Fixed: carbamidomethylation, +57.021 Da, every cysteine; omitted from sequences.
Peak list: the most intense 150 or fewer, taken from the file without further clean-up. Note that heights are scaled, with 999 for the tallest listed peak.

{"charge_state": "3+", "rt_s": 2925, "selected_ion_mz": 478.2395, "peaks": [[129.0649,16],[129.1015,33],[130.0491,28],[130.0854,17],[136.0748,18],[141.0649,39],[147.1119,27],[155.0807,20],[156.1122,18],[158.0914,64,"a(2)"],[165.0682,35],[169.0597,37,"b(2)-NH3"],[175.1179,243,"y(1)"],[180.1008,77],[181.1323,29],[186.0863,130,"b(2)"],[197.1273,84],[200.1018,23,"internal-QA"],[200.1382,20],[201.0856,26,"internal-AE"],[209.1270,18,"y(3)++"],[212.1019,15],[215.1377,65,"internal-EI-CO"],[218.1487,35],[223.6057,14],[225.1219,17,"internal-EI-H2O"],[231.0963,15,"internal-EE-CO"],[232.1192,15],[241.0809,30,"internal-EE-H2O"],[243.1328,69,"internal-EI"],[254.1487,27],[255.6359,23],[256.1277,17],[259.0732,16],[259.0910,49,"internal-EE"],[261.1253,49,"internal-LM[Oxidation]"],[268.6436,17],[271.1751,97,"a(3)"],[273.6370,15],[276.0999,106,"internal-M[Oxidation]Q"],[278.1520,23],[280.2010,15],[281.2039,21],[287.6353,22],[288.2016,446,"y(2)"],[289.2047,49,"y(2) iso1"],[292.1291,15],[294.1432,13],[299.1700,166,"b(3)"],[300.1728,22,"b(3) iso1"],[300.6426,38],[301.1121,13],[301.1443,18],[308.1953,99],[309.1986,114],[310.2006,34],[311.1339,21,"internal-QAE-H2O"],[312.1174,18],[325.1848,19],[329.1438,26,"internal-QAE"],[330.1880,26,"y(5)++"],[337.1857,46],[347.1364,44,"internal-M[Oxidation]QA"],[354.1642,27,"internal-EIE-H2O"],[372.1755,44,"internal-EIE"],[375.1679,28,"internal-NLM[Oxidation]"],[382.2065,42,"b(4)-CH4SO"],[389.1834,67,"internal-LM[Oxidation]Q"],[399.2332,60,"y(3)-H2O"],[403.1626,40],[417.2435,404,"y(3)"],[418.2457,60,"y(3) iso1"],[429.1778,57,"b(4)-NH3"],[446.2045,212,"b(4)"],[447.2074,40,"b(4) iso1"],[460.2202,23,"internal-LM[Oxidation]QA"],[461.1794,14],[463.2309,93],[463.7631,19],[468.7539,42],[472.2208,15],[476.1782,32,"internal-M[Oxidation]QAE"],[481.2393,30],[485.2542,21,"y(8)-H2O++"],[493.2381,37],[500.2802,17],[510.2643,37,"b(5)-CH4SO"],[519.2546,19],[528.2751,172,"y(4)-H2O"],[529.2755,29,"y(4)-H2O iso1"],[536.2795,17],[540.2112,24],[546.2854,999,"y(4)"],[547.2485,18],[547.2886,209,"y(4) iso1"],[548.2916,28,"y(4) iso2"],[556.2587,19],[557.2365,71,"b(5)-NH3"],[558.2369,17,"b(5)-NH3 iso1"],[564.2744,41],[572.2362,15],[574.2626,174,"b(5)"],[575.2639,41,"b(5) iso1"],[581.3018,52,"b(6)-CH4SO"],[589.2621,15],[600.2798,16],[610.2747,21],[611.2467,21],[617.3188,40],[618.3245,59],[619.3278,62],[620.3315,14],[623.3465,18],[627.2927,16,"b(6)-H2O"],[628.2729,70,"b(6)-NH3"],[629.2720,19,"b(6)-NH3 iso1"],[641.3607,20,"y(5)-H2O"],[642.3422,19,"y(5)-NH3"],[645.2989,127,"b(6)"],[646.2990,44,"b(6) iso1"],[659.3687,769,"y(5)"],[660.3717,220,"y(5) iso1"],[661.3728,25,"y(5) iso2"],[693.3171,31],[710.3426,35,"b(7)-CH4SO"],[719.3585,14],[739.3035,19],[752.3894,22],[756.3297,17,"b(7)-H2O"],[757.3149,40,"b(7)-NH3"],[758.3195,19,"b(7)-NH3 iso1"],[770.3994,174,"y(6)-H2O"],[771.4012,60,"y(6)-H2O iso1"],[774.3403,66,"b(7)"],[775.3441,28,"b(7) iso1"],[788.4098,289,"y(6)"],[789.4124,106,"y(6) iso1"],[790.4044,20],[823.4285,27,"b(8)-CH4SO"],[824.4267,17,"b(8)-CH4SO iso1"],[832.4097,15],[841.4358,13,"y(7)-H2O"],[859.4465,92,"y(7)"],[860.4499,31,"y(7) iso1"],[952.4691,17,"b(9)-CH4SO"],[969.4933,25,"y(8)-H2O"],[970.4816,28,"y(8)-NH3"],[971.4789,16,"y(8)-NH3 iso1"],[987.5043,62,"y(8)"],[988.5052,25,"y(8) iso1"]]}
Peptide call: ANLM[Oxidation]QAEIEELR (99%)
Calculated monoisotopic mass: 1431.7028 Da; Matched intensity: 78%; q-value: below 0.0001; Protein match: Myosin-4 (Myh4, Q5SX39); Protein positions: 1682-1693; Organism: Mus musculus; Observed mass: 1431.697 Da

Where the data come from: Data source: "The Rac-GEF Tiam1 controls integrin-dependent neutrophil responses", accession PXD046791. Organism: Mus musculus. The sample: material: neutrophils; treatment: fMLP; bait GST-Rac1-G15A; extract: GST-Rac1-G15A pull-down, high-pH reversed-phase fractions. Digestion protease: trypsin. Which instrument and fragmentation? Orbitrap Fusion Lumos and HCD.